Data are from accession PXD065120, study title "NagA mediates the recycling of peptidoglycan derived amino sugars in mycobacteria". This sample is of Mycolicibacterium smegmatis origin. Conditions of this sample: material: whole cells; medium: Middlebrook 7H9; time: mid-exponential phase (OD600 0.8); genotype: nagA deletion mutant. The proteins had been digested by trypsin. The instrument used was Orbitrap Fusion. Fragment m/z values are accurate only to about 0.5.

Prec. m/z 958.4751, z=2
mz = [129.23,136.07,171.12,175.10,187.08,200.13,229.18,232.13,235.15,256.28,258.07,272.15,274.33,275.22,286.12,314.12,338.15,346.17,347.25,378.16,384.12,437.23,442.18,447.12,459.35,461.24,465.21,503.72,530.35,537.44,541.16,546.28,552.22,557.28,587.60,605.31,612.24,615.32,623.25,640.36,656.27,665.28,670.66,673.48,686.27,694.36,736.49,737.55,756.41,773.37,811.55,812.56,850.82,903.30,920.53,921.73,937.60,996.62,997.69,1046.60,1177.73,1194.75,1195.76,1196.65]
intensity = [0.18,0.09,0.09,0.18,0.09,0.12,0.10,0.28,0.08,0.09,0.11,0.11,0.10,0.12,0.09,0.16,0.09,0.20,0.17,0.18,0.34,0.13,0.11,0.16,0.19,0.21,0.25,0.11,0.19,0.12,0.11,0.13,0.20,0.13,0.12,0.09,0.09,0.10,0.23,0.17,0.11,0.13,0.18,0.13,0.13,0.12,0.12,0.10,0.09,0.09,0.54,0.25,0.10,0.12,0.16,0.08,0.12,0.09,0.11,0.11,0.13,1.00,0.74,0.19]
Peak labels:
y2 +QK: 275.22
y3 +A: 346.17
y4 +L: 459.35
y5 +A: 530.35
y8 +PAL: 811.55
y10 +GQ: 996.62
y12 +PT: 1194.75
b6: 623.25
b9 +VPT: 920.53
y12-NH3: 1177.73
b6-H2O: 605.31
a7: 694.36
y8+i: 812.56
b9+i: 921.73
y12+i: 1195.76
Plausible peptides:
1) ASSM[Oxidation]DDVPTGQPALALAQK - highly likely, 90%
Monoisotopic mass: 1914.9357 Da
Mass error: -0.0 ppm
Matched intensity: 39%
Bonds covered: 8 of 18
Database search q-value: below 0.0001
Protein: Nucleoside triphosphate pyrophosphohydrolase (mazG, A0R3C4)
Species: Mycolicibacterium smegmatis
Residues whose order the peaks leave open: A1-D6, P8-T9, G10-Q11, P12-L14, Q18-K19